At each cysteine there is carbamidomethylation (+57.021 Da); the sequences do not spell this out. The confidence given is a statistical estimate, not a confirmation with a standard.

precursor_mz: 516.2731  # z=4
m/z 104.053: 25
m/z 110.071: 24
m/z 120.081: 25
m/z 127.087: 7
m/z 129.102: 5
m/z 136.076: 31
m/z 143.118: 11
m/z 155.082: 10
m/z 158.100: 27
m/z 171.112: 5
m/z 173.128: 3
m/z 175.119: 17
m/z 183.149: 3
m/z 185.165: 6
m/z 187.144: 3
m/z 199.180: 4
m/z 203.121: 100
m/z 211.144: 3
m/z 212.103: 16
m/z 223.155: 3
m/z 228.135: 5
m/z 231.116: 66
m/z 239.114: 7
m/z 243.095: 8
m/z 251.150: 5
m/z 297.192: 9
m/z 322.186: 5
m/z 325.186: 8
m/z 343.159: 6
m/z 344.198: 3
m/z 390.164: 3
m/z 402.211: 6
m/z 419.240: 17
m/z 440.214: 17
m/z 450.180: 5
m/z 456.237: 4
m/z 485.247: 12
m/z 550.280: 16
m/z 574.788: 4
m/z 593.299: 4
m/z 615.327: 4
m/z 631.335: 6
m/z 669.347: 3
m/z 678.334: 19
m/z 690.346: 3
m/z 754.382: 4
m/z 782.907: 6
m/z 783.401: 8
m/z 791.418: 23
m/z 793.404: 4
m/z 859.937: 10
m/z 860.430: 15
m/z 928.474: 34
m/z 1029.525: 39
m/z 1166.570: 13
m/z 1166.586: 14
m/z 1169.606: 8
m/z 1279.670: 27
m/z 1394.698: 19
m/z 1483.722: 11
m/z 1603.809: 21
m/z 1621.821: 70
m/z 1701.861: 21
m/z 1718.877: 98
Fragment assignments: 104.053 is immonium M; 110.071 is immonium H; 120.081 is immonium F; 127.087 is internal PG-CO; 143.118 is internal GI-CO; 155.082 is internal PG; 171.112 is internal GI; 175.119 is y1; 183.149 is internal IP-CO; 203.121 is a2; 211.144 is internal IP; 212.103 is internal PGG; 223.155 is internal IH-CO; 228.135 is internal GGI; 231.116 is b2; 239.114 is internal HT; 251.150 is internal IH; 322.186 is y2; 325.186 is internal IPGG; 343.159 is internal GGID; 344.198 is b3; 402.211 is y3-NH3; 419.240 is y3; 440.214 is internal PGGID; 456.237 is y7-NH3^2+; 550.280 is y4; 574.788 is y9-H2O^2+; 631.335 is y10-H2O^2+; 678.334 is y5; 754.382 is y12^2+; 782.907 is y13^2+; 783.401 is b8; 791.418 is y6; 859.937 is y15^2+; 928.474 is y7; 1029.525 is y8; 1166.586 is y9; 1279.670 is y10; 1394.698 is y11; 1603.809 is y14-H2O; 1621.821 is y14; 1701.861 is y15-NH3; 1718.877 is y15
Rank 1: MVIPGGIDIHTHLQMPFR
Estimated confidence: firm, 99%
Other contenders: none
Modifications: none | Molecular formula: C93H148N26O23S2 | Theoretical neutral mass: 2061.0652 Da | Error: -0.9 ppm | Share of listed intensity explained: 82% | Bonds covered: 16 of 17 | Protein: Dihydropyrimidinase-related protein 3 (dpysl3, Q52PJ5) | Position in protein: 64-81 | Organism: Danio rerio | Order not fixed by the main ion series: M1-V2

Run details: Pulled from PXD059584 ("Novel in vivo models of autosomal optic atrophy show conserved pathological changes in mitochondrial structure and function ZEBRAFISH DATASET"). The sample comes from Danio rerio. Sample conditions: material: larval heads. The digesting enzyme was trypsin. Instrument | Q Exactive. Fragment m/z values are singly charged equivalents where a charge could be assigned, and as recorded otherwise.